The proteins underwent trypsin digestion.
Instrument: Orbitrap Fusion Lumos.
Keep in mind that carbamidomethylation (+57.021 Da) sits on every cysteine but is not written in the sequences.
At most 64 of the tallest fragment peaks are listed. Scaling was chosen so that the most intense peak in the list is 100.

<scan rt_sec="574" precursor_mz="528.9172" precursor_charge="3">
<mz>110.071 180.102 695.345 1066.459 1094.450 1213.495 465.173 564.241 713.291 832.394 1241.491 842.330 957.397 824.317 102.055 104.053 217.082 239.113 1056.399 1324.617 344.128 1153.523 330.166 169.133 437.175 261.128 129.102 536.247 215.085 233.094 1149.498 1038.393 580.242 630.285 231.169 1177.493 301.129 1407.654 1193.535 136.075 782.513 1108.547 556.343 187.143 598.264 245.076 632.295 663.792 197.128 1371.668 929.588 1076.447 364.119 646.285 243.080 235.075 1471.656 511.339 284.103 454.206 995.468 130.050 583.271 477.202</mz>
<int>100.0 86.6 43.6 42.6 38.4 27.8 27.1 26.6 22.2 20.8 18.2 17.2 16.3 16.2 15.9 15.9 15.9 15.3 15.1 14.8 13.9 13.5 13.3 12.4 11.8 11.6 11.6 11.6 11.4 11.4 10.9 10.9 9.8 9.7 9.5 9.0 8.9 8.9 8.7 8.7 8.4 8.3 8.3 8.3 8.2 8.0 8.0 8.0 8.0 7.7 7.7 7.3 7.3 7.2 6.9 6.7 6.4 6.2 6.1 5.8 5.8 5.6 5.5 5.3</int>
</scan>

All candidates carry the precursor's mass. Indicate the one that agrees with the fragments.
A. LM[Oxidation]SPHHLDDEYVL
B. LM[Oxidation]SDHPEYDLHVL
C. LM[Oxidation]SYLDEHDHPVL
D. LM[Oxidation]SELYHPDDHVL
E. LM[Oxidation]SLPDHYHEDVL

The answer is D, LM[Oxidation]SELYHPDDHVL. Count of matched b and y ions: 4 for A, 4 for B, 4 for C, 9 for D and 4 for E.

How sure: 99%
Identified fragments: 110.07 -> imm. H, 695.35 -> y6, 465.17 -> internal HPDD, 564.24 -> internal PDDHV, 832.39 -> y7, 102.06 -> imm. E, 104.05 -> imm. M, 1324.62 -> y11, 1153.52 -> b10-CH4SO, 330.17 -> internal SEL, 261.13 -> b2, 231.17 -> y2, 1407.65 -> y12-CH4SO, 136.08 -> imm. Y, 1108.55 -> y9, 197.13 -> b2-CH4SO, 364.12 -> internal M[Oxidation]SE, 1471.66 -> y12, 995.47 -> y8, 477.20 -> b4